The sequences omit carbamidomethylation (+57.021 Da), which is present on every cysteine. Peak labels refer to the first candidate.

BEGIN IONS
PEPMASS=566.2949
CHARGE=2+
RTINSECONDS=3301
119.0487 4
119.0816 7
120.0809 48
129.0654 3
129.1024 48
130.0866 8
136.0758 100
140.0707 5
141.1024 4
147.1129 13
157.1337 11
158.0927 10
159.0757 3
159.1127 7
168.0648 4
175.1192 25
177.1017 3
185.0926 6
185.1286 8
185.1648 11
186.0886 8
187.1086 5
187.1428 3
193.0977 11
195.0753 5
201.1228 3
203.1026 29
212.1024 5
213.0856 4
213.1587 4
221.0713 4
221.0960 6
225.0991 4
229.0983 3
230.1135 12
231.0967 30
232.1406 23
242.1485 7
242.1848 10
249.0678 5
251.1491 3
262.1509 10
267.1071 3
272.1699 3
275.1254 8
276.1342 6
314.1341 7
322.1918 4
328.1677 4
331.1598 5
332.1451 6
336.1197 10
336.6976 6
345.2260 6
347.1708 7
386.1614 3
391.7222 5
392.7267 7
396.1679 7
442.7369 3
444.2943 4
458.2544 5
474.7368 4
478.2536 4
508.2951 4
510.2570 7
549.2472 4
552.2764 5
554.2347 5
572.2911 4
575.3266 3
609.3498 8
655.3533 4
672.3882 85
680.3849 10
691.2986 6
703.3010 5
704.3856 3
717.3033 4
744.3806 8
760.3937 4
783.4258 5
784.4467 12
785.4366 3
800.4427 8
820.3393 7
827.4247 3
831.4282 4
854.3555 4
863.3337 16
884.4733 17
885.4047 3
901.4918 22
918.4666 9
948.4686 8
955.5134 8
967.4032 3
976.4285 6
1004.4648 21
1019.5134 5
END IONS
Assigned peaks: 672.3882 -> y6; 231.0967 -> b2; 203.1026 -> a2; 175.1192 -> y1; 232.1406 -> y2; 901.4918 -> y8; 884.4733 -> y8-NH3; 158.0927 -> y1-NH3; 800.4427 -> y7; 314.1341 -> b3-H2O; 336.6976 -> y6++; 345.2260 -> y3; 332.1451 -> b3; 783.4258 -> y7-NH3; 444.2943 -> y4; 655.3533 -> y6-NH3; 213.0856 -> b2-H2O; 328.1677 -> int. PMV; 575.3266 -> y5; 442.7369 -> y8-NH3++
Potential peptides: {"TETQPMVLGR": "99%"}
Mods: none; Theoretical neutral mass: 1130.5754 Da; Bond coverage: 8 of 9; Protein match: N-alpha-acetyltransferase 15, NatA auxiliary subunit (A0A8R1WJQ2); Position in protein: 737-746; Residues whose order the peaks leave open: T1-E2

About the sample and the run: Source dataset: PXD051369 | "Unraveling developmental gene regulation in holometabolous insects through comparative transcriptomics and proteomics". Sample source (organism): Bombyx mori. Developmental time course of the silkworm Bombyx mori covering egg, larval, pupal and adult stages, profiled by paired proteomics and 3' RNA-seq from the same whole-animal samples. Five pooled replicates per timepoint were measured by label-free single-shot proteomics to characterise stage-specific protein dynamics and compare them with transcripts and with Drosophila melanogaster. The sample: material: whole animal; time: egg, freshly laid (white); stage: egg. Digestion of the proteins employed trypsin. Spectra were recorded on Orbitrap Exploris 480 using HCD fragmentation.